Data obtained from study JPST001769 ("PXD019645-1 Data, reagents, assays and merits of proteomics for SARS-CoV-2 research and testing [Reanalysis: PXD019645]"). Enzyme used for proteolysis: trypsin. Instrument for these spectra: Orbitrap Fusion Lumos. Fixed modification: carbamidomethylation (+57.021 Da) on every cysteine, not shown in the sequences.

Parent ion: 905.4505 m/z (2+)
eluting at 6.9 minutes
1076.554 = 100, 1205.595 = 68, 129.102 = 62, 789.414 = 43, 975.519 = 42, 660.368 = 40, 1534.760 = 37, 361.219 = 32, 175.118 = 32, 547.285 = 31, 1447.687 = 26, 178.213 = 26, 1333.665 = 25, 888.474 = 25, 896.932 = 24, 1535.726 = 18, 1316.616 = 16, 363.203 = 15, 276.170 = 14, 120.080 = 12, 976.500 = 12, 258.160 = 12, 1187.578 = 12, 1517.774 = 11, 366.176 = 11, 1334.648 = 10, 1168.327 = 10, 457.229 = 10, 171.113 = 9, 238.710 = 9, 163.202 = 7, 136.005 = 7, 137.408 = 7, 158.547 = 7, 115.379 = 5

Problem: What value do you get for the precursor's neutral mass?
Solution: With 1.00728 as the proton mass, (m/z − 1.00728) × 2 = 1808.886 Da.

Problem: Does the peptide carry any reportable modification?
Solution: None to report.

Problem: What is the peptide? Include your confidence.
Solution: KFSNQETSVEIGESVR
Assignment confidence: secure

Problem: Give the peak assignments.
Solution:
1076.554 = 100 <y10>, 1205.595 = 68 <y11>, 129.102 = 62 <?>, 789.414 = 43 <y7>, 975.519 = 42 <y9>, 660.368 = 40 <y6>, 1534.760 = 37 <y14>, 361.219 = 32 <y3>, 175.118 = 32 <y1>, 547.285 = 31 <y5>, 1447.687 = 26 <y13>, 178.213 = 26 <?>, 1333.665 = 25 <y12>, 888.474 = 25 <y8>, 896.932 = 24 <parent-NH3++>, 1535.726 = 18 <?>, 1316.616 = 16 <y12-NH3>, 363.203 = 15 <b3>, 276.170 = 14 <b2>, 120.080 = 12 <Imm-F>, 976.500 = 12 <?>, 258.160 = 12 <b2-H2O>, 1187.578 = 12 <y11-H2O>, 1517.774 = 11 <?>, 366.176 = 11 <?>, 1334.648 = 10 <?>, 1168.327 = 10 <?>, 457.229 = 10 <?>, 171.113 = 9 <int IG>, 238.710 = 9 <?>, 163.202 = 7 <?>, 136.005 = 7 <?>, 137.408 = 7 <?>, 158.547 = 7 <?>, 115.379 = 5 <?>

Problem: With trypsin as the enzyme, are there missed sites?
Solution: 1 missed, following K1.

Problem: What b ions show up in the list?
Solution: b2 and b3.

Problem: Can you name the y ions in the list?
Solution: y1, y3, y5, y6, y7, y8, y9, y10, y11, y12, y13 and y14.